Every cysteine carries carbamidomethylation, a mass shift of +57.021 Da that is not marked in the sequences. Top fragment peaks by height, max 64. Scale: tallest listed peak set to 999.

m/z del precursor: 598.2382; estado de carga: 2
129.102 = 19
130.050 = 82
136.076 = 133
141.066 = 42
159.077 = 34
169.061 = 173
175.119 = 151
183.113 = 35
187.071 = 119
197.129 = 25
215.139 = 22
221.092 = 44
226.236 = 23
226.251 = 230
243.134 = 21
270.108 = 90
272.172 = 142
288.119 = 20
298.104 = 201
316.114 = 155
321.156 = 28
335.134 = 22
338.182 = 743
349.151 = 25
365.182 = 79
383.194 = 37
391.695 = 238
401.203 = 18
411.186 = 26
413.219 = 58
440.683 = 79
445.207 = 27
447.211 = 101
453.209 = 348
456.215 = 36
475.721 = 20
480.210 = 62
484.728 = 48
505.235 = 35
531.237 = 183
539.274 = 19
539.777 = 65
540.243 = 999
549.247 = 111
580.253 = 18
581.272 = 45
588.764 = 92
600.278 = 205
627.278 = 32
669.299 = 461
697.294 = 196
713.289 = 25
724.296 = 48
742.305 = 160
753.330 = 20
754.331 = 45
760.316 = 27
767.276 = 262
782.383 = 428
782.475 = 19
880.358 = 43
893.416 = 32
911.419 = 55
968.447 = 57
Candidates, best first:
- EGELS(+79.97)FDYR (confidence 99%)
Molecular formula: C49H71N12O21P; Theoretical neutral mass: 1194.4594 Da; Matched intensity: 57%; Cleavages seen: 7 of 8; Measured neutral mass: 1194.462 Da; Residues whose order the peaks leave open: E1-G2
What each peak is: 136.076 [imm. Y], 159.077 [a2], 169.061 [b2-H2O], 175.119 [y1], 187.071 [b2], 215.139 [internal-EL-CO], 243.134 [internal-EL], 288.119 [a3], 298.104 [b3-H2O], 316.114 [b3], 321.156 [y2-NH3], 338.182 [y2], 391.695 [y6-H3PO4^2+], 411.186 [b4-H2O], 440.683 [y6^2+], 453.209 [y3], 456.215 [y7-H3PO4^2+], 484.728 [y8-H3PO4^2+], 549.247 [precursor-H3PO4^2+], 600.278 [y4], 669.299 [y5-H3PO4], 760.316 [b7-H3PO4], 767.276 [y5], 782.383 [y6-H3PO4], 880.358 [y6], 911.419 [y7-H3PO4], 968.447 [y8-H3PO4]

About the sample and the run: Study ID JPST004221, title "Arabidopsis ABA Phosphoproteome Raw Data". The sample was obtained from Arabidopsis thaliana. Conditions of this sample: strain: Col-0; genotype: wild type; material: root; treatment: abscisic acid (ABA); dose: 50 µM; time: 0 min; extract: phosphopeptide enrichment (HAMMOC). Cleaved with trypsin. MS/MS on Q Exactive, fragmentation by HCD.